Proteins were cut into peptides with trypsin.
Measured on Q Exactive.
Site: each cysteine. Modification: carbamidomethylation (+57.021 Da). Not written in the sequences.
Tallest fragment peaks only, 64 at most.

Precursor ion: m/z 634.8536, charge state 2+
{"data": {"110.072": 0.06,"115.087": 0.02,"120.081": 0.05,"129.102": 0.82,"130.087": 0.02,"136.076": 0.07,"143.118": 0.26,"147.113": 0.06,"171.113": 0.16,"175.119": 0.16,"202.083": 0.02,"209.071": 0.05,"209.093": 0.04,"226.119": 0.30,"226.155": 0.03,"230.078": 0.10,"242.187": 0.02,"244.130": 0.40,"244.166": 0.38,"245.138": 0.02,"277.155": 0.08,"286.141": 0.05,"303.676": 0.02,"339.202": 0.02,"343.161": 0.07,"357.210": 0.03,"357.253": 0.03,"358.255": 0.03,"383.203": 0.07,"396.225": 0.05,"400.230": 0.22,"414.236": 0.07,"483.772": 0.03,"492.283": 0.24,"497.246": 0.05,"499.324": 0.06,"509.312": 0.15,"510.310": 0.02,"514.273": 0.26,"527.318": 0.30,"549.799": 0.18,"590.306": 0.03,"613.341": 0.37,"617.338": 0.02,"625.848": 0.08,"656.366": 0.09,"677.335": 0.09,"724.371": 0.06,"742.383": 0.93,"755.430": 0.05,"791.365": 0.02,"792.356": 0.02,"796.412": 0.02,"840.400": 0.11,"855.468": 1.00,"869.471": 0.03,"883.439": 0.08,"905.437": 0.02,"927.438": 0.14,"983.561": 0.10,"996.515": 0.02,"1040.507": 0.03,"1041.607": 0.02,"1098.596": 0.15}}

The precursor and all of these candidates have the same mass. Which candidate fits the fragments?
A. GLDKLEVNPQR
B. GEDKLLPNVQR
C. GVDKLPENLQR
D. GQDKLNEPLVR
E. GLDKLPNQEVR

Answer: A, GLDKLEVNPQR. Count the b and y ions that match: 17 for A, 4 for B, 3 for C, 1 for D and 11 for E.

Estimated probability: 0.99
Peaks accounted for:
a2+ 143.118
b2+ 171.113
y1+ 175.119
internal PQ 226.119
internal KL 242.187
internal DK 244.130
b3+ 286.141
internal EVN 343.161
internal LDK 357.210
y3-NH3+ 383.203
b4-H2O+ 396.225
y3+ 400.230
b4+ 414.236
y8++ 492.283
y4-NH3+ 497.246
a5+ 499.324
b5-H2O+ 509.312
y4+ 514.273
b5+ 527.318
y9++ 549.799
y5+ 613.341
precursor-H2O++ 625.848
b6+ 656.366
y6-H2O+ 724.371
y6+ 742.383
b7+ 755.430
y7+ 855.468
b8+ 869.471
y8+ 983.561
y9+ 1098.596